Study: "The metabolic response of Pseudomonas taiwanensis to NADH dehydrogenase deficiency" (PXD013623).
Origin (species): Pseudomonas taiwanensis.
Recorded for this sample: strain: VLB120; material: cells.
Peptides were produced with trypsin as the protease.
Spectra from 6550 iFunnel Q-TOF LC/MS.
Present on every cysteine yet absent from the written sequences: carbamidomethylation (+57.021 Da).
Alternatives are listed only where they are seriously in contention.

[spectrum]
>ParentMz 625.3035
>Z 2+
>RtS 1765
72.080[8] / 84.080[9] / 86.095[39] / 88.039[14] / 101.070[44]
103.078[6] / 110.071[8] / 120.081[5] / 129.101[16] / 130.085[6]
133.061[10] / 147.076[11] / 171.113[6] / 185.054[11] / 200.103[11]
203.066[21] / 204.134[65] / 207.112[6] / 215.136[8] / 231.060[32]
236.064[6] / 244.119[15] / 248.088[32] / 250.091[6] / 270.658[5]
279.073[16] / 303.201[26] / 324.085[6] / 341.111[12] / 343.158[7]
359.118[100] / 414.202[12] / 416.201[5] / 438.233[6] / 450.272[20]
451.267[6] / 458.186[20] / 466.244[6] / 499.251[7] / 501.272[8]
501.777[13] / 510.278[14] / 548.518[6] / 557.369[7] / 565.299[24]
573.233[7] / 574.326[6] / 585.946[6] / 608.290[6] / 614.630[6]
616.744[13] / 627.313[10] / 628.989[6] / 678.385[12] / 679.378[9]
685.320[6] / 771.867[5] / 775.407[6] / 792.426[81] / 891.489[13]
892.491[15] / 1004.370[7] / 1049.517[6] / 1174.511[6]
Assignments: 72.08 [immonium V], 84.08 [immonium K-NH3], 86.10 [immonium L/I], 88.04 [a1], 101.07 [immonium Q], 120.08 [immonium F], 129.10 [y1-H2O], 130.09 [y1-NH3], 203.07 [a2], 204.13 [y2], 231.06 [b2], 303.20 [y3], 341.11 [b3-H2O], 343.16 [int DQV], 359.12 [b3], 450.27 [y4], 458.19 [b4], 501.27 [y9-H2O 2+], 510.28 [y9 2+], 565.30 [y5], 678.39 [y6], 685.32 [b6], 775.41 [y7-NH3], 792.43 [y7], 891.49 [y8]
Sequence: DDQVNIDFVGK
Confidence in the match: high
Next best: none in contention
PTMs: none; Calculated monoisotopic mass: 1248.5986 Da; Intensity explained: 64%; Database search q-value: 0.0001; Source protein: Trigger factor (tig, A0A7L9GAA9); Observed mass: 1248.592 Da